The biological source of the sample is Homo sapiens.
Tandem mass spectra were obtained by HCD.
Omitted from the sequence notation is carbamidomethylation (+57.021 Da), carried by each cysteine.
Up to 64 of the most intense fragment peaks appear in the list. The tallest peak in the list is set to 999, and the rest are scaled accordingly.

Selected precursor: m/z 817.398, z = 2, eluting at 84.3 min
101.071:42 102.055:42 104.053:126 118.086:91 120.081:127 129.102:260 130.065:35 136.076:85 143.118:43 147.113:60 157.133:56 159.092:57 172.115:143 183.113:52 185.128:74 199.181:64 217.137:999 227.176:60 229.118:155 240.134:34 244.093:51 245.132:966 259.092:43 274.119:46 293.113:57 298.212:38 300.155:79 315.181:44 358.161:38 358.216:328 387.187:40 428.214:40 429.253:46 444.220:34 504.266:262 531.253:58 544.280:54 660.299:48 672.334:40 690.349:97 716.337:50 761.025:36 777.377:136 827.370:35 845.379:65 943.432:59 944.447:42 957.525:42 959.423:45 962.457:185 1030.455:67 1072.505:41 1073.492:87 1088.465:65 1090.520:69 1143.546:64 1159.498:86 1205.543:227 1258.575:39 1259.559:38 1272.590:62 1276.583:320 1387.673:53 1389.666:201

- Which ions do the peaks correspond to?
  118.086 (y1 +V), 504.266 (y4 +KEE), 690.349 (y5 +W), 777.377 (y6 +S), 962.457 (y8 +GQ), 1090.520 (y9 +Q), 1205.543 (y10 +D), 1276.583 (y11 +A), 1389.666 (y12 +L), 245.132 (b2 +ML), 358.216 (b3 +L), 429.253 (b4 +A), 544.280 (b5 +D), 672.334 (b6 +Q), 944.447 (b9 +GQS), 1387.673 (b12 +WKE), 229.118 (y2-H2O), 358.161 (y3-H2O), 444.220 (y7-H2O(2+)), 1072.505 (y9-H2O), 1073.492 (y9-NH3), 1258.575 (y11-H2O), 1259.559 (y11-NH3), 217.137 (a2), 157.133 (LA-CO internal), 185.128 (LA internal), 199.181 (LL-CO internal), 227.176 (LL internal), 244.093 (DQ internal), 259.092 (EE internal), 274.119 (SW internal), 298.212 (LLA internal), 300.155 (LAD internal), 315.181 (WK internal), 387.187 (KEE internal), 428.214 (LADQ internal), 531.253 (SWKE internal), 101.071 (Q immonium), 102.055 (E immonium), 104.053 (M immonium), 159.092 (W immonium)

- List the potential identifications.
    MLLADQGQSWKEEV (prob. 0.99)